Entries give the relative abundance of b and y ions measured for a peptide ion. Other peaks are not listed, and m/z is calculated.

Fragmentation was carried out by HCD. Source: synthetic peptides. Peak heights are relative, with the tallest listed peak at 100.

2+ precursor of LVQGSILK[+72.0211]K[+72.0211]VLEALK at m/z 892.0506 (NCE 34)
147.1128 100 <y1>, 213.1598 76 <b2>, 260.1969 52 <y2>, 460.2766 44 <y4>, 573.3607 44 <y5>, 672.4291 51 <y6>, 872.5452 68 <y7>, 1072.6613 52 <y8>, 1298.8293 44 <y10>, 1442.8828 52 <y12>

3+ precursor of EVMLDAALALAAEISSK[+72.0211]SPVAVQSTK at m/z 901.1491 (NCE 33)
147.1128 13 <y1>, 229.1183 26 <b2>, 248.1605 5 <y2>, 335.1925 14 <y3>, 360.1588 20 <b3>, 415.2425 6 <y8++>, 463.2511 23 <y4>, 473.2428 3 <b4>, 562.3195 15 <y5>, 588.2698 2 <b5>
633.3566 27 <y6>, 659.3069 6 <b6>, 702.3907 23 <y13++>, 730.3440 10 <b7>, 732.4250 3 <y7>, 829.4778 100 <y8>, 843.4280 11 <b8>, 914.4652 21 <b9>, 916.5098 61 <y9>, 985.5112 3 <b19++>
1027.5492 11 <b10>, 1098.5863 5 <b11>, 1116.6259 14 <y10>, 1169.6234 4 <b12>, 1203.6580 16 <y11>, 1227.6434 2 <b24++>, 1290.6899 36 <y12>, 1403.7740 8 <y13>, 1532.8167 5 <y14>, 1603.8538 3 <y15>

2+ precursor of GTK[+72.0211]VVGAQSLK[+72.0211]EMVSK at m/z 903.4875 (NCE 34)
147.1128 14 <y1>, 159.0764 3 <b2>, 234.1448 28 <y2>, 333.2133 13 <y3>, 359.1925 100 <b3>, 458.2609 40 <b4>, 464.2537 15 <y4>, 497.2679 4 <y8++>, 557.3293 7 <b5>, 593.2963 25 <y5>
793.4124 26 <y6>, 906.4965 8 <y7>, 993.5285 28 <y8>, 1121.5870 17 <y9>, 1192.6241 13 <y10>, 1249.6456 77 <y11>, 1348.7141 51 <y12>, 1447.7825 14 <y13>

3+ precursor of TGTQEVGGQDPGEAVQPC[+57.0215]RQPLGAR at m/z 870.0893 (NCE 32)
159.0764 9 <b2>, 175.1190 17 <y1>, 246.1561 2 <y2>, 260.1241 6 <b3>, 388.1827 6 <b4>, 416.2616 2 <y4>, 479.2560 1 <y8++>, 513.3143 2 <y5>, 517.2253 15 <b5>, 527.7823 2 <y9++>
591.8116 12 <y10++>, 616.2937 3 <b6>, 641.3459 4 <y11++>, 673.3151 1 <b7>, 676.8644 10 <y12++>, 730.3366 1 <b8>, 741.3857 1 <y13++>, 769.8964 4 <y14++>, 818.4229 100 <y15++>, 858.3952 2 <b9>
875.9363 9 <y16++>, 968.4763 15 <y18++>, 973.4221 3 <b10>, 996.9871 69 <y19++>, 1046.5212 26 <y20++>, 1111.0426 13 <y21++>, 1217.5745 1 <b24++>

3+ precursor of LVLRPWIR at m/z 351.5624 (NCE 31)
175.1190 10 <y1>, 213.1598 4 <b2>, 286.1712 3 <y4++>, 288.2030 3 <y2>, 364.2217 2 <y5++>, 383.2421 1 <b6++>, 420.7638 100 <y6++>, 470.2980 58 <y7++>, 474.2823 1 <y3>, 482.3449 1 <b4>
571.3351 13 <y4>, 765.4770 1 <b6>

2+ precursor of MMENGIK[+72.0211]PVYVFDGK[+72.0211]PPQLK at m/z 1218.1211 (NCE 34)
147.1128 6 <y1>, 260.1969 2 <y2>, 263.0883 4 <b2>, 388.2554 2 <y3>, 392.1308 2 <b3>, 485.3082 8 <y4>, 563.1953 5 <b5>, 582.3610 100 <y5>, 839.4985 9 <y7>, 954.5255 3 <y8>
1101.5939 7 <y9>, 1200.6624 3 <y10>, 1363.7256 6 <y11>, 1462.7941 2 <y12>, 1559.8468 16 <y13>, 1759.9629 3 <y14>

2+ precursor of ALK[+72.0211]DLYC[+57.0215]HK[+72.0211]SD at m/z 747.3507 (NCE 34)
185.1284 59 <b2>, 221.0768 14 <y2>, 385.2445 95 <b3>, 421.1929 20 <y3>, 500.2715 39 <b4>, 558.2518 100 <y4>